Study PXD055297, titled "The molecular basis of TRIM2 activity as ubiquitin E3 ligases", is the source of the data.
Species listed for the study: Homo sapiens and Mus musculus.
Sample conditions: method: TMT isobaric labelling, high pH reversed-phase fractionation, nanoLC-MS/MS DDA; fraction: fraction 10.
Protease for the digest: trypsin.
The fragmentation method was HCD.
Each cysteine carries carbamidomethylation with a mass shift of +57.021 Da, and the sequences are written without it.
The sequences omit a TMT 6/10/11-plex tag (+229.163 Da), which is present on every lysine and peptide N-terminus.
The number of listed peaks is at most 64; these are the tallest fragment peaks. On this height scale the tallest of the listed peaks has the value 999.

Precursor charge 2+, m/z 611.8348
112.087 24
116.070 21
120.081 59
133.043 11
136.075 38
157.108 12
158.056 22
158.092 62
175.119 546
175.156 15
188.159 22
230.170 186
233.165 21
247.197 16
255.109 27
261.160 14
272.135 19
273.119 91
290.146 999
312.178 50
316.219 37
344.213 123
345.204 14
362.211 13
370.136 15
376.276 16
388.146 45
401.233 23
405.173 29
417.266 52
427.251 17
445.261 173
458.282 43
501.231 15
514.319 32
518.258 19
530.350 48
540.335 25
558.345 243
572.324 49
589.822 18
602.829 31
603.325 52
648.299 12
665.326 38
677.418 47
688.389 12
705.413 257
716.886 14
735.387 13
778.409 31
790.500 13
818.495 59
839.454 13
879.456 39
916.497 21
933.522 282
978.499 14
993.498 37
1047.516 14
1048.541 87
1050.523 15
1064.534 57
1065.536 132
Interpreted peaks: 290.146 -> y2, 175.119 -> y1, 933.522 -> b6, 705.413 -> b4, 558.345 -> b3, 230.170 -> whole tag, 445.261 -> b2, 344.213 -> b1, 273.119 -> y2-NH3, 158.092 -> y1-NH3, 818.495 -> b5, 120.081 -> imm(F), 603.325 -> parent-NH3²⁺, 417.266 -> a2, 530.350 -> a3, 677.418 -> a4, 388.146 -> y3-NH3, 879.456 -> y7, 665.326 -> y5, 316.219 -> a1, 602.829 -> parent-H2O²⁺, 778.409 -> y6, 405.173 -> y3, 540.335 -> b3-H2O, 112.087 -> imm(R-NH3), 916.497 -> b6-NH3, 233.165 -> int(LF-CO), 518.258 -> y4, 272.135 -> y2-H2O, 427.251 -> b2-H2O, 501.231 -> y4-NH3, 261.160 -> int(LF), 790.500 -> a5, 648.299 -> y5-NH3, 157.108 -> y1-H2O, 688.389 -> b4-NH3
Top candidate: NTLFIDDR
Match confidence: firm, 99%
Close rivals: nothing close
Molecular formula: C51[13C]4H88N13[15N]O17; Precursor error: -0.5 ppm; Explained intensity: 82%; Bonds covered: 7 of 7; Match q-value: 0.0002; From protein: Acid ceramidase (Asah1, Q9WV54); Protein positions: 325-332; Species: Mus musculus; Observed mass: 1221.655 Da; Order taken from the database: none